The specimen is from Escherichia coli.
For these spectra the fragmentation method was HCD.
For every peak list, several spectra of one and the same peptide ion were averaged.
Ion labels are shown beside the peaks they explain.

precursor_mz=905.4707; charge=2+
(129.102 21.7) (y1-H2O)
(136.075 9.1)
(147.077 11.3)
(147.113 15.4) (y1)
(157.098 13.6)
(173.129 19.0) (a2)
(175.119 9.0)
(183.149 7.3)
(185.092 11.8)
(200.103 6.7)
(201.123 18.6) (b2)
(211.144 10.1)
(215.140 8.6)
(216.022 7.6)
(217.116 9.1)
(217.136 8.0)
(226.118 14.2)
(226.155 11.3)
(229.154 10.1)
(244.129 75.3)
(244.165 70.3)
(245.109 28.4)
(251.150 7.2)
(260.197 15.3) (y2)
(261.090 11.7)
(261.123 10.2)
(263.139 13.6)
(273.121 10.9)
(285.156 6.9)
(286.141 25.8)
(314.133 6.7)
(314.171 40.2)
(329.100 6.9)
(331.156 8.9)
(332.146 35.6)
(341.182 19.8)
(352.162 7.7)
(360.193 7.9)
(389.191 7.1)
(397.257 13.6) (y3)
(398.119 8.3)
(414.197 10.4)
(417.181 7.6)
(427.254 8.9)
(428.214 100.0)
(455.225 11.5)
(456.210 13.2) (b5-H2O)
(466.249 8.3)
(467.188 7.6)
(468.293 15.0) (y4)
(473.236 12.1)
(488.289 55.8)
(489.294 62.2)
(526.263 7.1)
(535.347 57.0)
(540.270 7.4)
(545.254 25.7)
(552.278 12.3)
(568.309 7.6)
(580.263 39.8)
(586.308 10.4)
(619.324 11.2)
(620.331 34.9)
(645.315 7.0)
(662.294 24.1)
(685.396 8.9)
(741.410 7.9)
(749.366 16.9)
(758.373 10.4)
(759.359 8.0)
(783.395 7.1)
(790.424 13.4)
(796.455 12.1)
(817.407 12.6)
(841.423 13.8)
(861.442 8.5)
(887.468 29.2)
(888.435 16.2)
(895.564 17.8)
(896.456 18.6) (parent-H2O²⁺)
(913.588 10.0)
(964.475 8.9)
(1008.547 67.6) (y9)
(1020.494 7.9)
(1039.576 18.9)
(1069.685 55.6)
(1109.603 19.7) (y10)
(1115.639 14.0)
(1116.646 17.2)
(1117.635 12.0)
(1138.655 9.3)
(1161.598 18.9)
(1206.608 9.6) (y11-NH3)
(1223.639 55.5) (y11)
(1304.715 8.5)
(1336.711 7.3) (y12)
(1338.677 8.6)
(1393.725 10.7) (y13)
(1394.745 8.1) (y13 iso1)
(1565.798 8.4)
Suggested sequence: SLTN(deam)GINTPDSQIAHLK (medium, 65%) / SLTNGIN(deam)TPDSQIAHLK (very low, 35%)
These differ only in where the modification sits.